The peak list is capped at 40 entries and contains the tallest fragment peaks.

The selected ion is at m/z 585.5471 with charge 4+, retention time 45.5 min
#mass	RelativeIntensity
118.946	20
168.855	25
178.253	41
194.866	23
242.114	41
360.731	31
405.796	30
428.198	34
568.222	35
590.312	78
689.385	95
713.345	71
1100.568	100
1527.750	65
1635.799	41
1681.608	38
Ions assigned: 590.312 y5 | 689.385 y6 | 1100.568 y9 | 1527.750 y13 | 713.345 b7 | 242.114 int(PGS)
Top hit: IVNGEEAVPGSWPWQVSLQDK
Confidence: highly likely
Modified residues: none
Precursor mass error: -0.0 ppm
Share of listed intensity explained: 59%
Bond coverage: 5 of 20
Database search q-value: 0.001

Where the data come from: Digestion: trypsin. How were the ions fragmented? By HCD.